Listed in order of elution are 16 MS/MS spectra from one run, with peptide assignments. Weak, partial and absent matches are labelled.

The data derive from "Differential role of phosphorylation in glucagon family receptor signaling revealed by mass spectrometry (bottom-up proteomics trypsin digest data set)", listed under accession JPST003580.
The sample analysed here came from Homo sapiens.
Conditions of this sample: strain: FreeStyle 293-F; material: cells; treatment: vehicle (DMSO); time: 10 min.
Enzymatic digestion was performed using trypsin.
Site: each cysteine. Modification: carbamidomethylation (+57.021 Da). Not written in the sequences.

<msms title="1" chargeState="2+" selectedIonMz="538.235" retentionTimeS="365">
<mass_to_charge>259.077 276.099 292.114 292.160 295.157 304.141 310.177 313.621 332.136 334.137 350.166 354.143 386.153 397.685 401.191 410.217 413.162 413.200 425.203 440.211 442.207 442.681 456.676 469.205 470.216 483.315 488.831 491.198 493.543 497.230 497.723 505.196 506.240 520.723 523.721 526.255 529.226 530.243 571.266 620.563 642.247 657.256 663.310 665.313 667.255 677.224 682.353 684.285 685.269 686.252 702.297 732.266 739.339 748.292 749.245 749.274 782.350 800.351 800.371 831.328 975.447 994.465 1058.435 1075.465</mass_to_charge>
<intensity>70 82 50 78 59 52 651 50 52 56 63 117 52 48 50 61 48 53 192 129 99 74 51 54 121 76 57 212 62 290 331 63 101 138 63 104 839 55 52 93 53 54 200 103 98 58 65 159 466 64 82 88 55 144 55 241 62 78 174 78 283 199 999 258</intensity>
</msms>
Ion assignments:
310.177	y2
425.203	y3
526.255	y4
663.310	y5
800.371	y6
276.099	b2
413.162	b3
782.350	y6-H2O
259.077	b2-NH3
702.297	b6-CH4SO
748.292	b6-H2O
749.274	b6-NH3
456.676	b7-NH3^2
506.240	prec-CH4SO^2
529.226	prec-H2O^2
1075.465	prec
354.143	internal HTD
491.198	internal HHTD
Best candidate: QM(+15.99)HHTDYK (secure, 99%)

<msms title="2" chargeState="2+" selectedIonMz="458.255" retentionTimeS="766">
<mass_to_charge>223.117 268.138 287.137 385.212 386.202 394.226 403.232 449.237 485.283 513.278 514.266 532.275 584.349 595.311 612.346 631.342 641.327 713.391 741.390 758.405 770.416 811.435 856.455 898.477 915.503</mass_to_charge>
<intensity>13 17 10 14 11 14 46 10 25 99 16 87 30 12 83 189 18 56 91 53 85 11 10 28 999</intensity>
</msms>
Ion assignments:
403.232	y3
532.275	y4
631.342	y5
394.226	y6^2
513.278	b4
386.202	y3-NH3
514.266	y4-H2O
770.416	y6-NH3
268.138	b2-NH3
485.283	a4
915.503	prec
Best candidate: QRVEQQK (secure, 98%)

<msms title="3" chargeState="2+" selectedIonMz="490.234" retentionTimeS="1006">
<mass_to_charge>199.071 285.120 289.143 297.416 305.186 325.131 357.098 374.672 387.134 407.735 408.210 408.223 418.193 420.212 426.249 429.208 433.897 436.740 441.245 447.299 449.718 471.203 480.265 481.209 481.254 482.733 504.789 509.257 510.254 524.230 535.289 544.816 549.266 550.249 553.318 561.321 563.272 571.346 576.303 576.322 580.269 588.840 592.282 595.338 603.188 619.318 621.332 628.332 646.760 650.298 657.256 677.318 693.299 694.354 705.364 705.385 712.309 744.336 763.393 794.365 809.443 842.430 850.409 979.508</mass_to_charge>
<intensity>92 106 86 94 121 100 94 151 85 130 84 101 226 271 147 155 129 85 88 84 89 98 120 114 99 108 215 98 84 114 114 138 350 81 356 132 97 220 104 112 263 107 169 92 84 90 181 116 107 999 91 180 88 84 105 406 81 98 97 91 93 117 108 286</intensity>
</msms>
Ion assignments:
305.186	y3
420.212	y4
549.266	y5
650.298	y6
763.393	y7
850.409	y8
199.071	b2-H2O
Best candidate: ESLTEDASK (secure, 99%)

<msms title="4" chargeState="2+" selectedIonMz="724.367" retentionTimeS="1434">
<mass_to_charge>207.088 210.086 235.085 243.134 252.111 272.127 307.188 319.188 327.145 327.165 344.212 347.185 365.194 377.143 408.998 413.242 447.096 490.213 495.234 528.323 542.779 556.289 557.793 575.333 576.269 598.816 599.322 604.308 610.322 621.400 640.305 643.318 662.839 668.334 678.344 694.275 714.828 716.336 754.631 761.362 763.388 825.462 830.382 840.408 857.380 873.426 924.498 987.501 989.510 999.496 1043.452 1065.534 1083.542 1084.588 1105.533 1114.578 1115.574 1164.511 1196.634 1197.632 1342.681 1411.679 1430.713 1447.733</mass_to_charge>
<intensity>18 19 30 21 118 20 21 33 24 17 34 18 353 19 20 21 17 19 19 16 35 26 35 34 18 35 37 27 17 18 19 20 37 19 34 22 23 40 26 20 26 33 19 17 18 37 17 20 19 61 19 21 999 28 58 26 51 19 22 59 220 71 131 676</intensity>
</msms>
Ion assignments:
643.318	y6
1083.542	y10
1196.634	y11
598.816	y11^2
252.111	b2
365.194	b3
575.333	b5
1105.533	b10
1065.534	y10-H2O
235.085	b2-NH3
347.185	b3-H2O
1447.733	prec
599.322	y11^2 13C
Best candidate: NHIPITEQGDAPR (probable, 90%)

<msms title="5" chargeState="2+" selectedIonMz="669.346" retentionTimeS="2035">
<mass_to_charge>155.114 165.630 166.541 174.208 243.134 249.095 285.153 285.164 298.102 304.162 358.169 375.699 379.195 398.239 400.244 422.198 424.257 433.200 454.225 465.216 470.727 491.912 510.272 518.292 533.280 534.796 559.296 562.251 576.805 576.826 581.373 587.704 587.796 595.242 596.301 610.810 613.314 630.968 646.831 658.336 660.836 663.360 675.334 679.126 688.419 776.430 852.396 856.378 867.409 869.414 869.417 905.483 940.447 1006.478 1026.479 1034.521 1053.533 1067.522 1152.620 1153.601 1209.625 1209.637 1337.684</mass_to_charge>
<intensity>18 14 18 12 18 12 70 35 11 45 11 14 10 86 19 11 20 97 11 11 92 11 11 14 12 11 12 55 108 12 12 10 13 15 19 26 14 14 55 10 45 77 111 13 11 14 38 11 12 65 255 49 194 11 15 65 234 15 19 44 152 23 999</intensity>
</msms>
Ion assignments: no assignments
Best candidate: not identified

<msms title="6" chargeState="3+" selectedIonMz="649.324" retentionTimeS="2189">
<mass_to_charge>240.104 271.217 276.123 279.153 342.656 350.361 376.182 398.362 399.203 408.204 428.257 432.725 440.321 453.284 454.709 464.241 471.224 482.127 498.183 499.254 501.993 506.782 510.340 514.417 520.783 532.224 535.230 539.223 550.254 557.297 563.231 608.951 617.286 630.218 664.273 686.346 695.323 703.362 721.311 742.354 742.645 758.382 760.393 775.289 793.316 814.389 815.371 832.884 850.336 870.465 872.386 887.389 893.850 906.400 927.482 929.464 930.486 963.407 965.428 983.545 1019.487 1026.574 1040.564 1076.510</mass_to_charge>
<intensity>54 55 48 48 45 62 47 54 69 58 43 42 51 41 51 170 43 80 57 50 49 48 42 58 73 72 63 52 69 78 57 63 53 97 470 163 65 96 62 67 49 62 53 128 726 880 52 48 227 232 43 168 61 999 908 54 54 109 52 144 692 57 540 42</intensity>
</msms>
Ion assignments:
906.400	y6
1019.487	y7
695.323	y11^2
557.297	b5
279.153	b5^2
686.346	b6
927.482	b9
464.241	b9^2
1040.564	b10
520.783	b10^2
Best candidate: EAVEKELGALQQCWER (favoured, 70%)

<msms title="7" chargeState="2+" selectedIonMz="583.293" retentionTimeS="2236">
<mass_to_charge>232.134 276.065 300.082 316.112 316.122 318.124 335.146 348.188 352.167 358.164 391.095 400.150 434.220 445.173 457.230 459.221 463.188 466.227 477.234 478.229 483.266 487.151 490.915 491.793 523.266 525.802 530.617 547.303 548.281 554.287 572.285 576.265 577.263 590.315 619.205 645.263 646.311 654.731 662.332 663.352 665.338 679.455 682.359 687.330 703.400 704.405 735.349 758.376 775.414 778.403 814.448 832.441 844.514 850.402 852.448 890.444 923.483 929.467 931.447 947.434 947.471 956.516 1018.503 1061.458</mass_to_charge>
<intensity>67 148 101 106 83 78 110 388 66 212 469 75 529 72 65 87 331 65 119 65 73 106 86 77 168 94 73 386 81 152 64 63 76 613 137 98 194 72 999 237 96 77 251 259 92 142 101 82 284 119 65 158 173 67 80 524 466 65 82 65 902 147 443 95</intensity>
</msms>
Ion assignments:
348.188	y3
477.234	y4
590.315	y5
703.400	y6
832.441	y7
947.471	y8
1018.503	y9
463.188	b4
576.265	b5
459.221	y4-H2O
929.467	y8-H2O
445.173	b4-H2O
316.112	internal ADE
358.164	internal DEI
Best candidate: FADEILESNK (secure, 99%)

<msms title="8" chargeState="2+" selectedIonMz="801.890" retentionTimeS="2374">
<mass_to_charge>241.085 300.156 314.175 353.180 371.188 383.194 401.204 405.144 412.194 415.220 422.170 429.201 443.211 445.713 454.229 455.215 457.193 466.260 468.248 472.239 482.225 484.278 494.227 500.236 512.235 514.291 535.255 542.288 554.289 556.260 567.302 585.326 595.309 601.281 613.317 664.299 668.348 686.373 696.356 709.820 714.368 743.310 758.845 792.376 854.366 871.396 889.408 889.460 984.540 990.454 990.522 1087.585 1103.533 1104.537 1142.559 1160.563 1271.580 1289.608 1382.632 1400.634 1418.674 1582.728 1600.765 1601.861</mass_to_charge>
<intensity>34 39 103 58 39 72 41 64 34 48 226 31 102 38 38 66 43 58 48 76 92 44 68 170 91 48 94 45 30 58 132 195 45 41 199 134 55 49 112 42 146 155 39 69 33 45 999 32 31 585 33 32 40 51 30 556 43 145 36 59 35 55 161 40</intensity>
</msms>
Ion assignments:
422.170	y3
535.255	y4
664.299	y5
889.408	y7
990.454	y8
1103.533	y9
1160.563	y10
1289.608	y11
709.820	y12^2
314.175	b3
443.211	b4
500.236	b5
613.317	b6
714.368	b7
405.144	y3-NH3
871.396	y7-H2O
1142.559	y10-H2O
1271.580	y11-H2O
1400.634	y12-H2O
482.225	b5-H2O
595.309	b6-H2O
696.356	b7-H2O
415.220	a4
472.239	a5
585.326	a6
686.373	a7
300.156	internal EGL
401.204	internal EGLT
429.201	internal LEEG
468.248	internal PQEI
1104.537	y9 13C
Best candidate: ALEEGLTPQEICDK (secure, 99%)

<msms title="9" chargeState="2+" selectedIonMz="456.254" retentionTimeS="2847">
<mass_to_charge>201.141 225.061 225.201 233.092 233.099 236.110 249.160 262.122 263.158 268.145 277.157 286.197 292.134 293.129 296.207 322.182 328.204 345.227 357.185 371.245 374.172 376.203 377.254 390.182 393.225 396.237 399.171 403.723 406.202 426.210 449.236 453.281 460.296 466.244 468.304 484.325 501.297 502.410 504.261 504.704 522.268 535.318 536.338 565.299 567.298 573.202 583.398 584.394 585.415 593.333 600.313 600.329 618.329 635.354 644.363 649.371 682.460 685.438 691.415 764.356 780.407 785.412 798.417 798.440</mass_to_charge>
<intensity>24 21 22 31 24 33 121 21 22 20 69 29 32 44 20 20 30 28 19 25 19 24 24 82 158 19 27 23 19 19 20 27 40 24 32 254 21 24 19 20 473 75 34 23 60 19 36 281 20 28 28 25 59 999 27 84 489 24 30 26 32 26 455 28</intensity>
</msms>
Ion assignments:
393.225	y3
522.268	y4
635.354	y5
798.417	y6
277.157	b2
376.203	y3-NH3
504.261	y4-H2O
618.329	y5-NH3
780.407	y6-H2O
249.160	a2
406.202	internal YLE
Best candidate: LYLEAFR (secure, 99%)

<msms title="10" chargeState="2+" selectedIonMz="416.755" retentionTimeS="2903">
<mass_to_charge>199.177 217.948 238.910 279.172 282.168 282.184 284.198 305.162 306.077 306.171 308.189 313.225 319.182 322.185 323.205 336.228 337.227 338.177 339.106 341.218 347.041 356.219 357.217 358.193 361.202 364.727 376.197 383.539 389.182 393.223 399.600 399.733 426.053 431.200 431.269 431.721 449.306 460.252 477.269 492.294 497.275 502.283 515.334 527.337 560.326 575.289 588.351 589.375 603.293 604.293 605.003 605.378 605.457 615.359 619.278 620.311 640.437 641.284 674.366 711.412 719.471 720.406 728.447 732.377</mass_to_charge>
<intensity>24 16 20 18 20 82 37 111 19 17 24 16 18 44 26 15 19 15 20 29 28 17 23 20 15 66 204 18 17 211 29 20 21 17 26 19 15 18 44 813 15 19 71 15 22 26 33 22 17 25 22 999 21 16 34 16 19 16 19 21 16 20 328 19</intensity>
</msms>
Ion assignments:
322.185	y2
393.223	y3
492.294	y4
605.378	y5
341.218	b3
305.162	y2-NH3
376.197	y3-NH3
588.351	y5-NH3
323.205	b3-H2O
313.225	a3
284.198	internal LVA
Best candidate: NLLVAFR (probable, 95%)

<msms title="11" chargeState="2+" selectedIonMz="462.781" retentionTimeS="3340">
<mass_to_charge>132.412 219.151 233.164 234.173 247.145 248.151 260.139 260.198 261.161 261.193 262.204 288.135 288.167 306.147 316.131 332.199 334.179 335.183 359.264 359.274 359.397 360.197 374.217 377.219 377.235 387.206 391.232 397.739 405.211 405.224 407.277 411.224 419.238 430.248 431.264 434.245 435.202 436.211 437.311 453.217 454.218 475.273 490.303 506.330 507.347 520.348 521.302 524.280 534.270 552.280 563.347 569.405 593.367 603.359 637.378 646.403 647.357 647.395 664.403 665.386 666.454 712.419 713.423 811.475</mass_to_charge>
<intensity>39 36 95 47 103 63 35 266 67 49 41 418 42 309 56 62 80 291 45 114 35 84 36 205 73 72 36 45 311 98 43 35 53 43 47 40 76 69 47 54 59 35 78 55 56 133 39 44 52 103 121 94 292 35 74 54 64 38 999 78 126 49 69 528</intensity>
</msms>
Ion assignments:
260.198	y2
520.348	y4
405.211	b3
552.280	b4
387.206	b3-H2O
534.270	b4-H2O
647.357	b5-H2O
377.219	a3
Best candidate: EFKFILK (probable, 85%)

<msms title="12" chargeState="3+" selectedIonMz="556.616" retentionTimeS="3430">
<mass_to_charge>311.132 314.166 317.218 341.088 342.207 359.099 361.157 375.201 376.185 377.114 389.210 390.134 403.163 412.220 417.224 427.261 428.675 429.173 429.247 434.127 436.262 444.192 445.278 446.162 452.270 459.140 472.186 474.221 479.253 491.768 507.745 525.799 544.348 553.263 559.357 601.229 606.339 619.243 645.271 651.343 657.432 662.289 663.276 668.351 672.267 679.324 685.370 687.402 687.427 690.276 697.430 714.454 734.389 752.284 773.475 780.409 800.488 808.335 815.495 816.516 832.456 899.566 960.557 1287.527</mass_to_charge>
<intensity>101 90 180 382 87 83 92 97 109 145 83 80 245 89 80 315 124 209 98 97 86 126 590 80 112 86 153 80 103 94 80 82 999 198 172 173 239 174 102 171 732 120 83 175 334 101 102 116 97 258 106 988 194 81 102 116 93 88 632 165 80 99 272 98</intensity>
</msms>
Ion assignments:
317.218	y3
445.278	y4
544.348	y5
657.432	y6
714.454	y7
815.495	y8
377.114	b3
619.243	b5
690.276	b6
697.430	y7-NH3
960.557	y9-H2O
472.186	b4-H2O
601.229	b5-H2O
672.267	b6-H2O
361.157	internal SCL
403.163	internal CLE
Best candidate: ESCLEAYTGIVQGLK (secure, 99%)

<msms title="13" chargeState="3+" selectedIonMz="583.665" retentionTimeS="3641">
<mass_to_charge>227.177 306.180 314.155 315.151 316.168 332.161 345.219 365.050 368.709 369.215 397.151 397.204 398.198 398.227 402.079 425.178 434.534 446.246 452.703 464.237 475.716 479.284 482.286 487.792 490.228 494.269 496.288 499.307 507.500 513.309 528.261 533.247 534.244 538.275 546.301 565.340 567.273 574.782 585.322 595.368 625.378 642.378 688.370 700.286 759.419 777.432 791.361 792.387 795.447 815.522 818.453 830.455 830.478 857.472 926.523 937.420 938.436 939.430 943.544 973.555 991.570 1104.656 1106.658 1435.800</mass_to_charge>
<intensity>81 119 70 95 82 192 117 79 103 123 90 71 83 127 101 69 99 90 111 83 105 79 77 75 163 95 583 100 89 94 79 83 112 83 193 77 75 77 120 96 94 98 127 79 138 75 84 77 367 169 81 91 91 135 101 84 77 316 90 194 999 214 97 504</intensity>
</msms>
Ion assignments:
482.286	y4
595.368	y5
795.447	y7
398.227	y7^2
991.570	y9
496.288	y9^2
1104.656	y10
1435.800	y13
777.432	y7-H2O
973.555	y9-H2O
830.455	y15-H2O^2
332.161	internal PSF
Best candidate: ALEPSFLPVAELHGLR (probable, 90%)

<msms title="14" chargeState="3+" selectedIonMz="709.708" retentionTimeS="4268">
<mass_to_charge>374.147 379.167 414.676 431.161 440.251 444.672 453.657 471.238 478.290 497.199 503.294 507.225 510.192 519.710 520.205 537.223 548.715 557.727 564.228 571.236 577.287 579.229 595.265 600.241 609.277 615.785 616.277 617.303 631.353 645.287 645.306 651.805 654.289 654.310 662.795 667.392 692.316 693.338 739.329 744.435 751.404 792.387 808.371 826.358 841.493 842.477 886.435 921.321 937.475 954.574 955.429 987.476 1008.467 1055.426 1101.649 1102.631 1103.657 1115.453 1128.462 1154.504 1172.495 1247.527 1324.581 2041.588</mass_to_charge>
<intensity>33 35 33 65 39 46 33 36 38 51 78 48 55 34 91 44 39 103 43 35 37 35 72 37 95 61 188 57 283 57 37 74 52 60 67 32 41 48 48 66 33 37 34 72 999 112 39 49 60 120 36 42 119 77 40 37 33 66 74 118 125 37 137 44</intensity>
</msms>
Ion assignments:
503.294	y4
631.353	y5
744.435	y6
841.493	y7
954.574	y8
1101.649	y9
826.358	b7
645.287	b6-H2O
1008.467	b9-H2O
440.251	internal PLQT
Best candidate: VTEAFDYLSFLPLQTVQR (probable, 90%)

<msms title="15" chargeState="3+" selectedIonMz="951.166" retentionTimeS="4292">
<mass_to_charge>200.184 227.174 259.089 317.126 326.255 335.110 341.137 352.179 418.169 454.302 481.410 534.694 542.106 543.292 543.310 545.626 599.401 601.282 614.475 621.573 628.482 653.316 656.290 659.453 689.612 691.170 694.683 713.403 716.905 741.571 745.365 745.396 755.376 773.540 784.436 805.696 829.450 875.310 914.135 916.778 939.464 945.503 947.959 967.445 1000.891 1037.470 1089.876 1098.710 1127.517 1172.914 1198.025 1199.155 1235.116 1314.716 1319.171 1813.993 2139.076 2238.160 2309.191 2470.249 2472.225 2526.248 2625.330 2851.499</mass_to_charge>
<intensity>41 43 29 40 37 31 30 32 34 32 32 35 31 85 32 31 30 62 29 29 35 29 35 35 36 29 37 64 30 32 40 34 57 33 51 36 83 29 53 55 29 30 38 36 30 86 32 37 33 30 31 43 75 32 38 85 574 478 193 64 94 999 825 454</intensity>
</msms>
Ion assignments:
1037.470	y8
2139.076	y20
2238.160	y21
2309.191	y22
1235.116	y23^2
2526.248	y24
2625.330	y25
227.174	b2
543.292	b5
713.403	b7
784.436	b8
945.503	prec-NH3^3
2851.499	prec
317.126	internal VGC
Best candidate: LLVGCAVAVLAVHGAGNLVNTYYDFSK (probable, 90%)

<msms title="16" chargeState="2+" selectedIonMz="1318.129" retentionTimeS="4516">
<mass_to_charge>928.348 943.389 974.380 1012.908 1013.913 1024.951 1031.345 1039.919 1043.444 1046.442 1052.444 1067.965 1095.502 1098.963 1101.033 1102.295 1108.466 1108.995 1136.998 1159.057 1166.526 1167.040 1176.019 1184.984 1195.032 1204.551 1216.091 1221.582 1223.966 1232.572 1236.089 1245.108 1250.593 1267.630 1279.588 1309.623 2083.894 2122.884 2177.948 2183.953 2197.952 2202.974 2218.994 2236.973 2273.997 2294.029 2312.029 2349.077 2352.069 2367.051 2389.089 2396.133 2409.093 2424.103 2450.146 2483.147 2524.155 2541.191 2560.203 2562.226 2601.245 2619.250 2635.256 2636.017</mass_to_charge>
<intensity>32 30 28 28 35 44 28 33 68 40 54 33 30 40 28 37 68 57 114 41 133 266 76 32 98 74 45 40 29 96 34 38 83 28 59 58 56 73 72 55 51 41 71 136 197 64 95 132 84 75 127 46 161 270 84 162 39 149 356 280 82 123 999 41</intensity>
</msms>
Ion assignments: no assignments
Best candidate: none found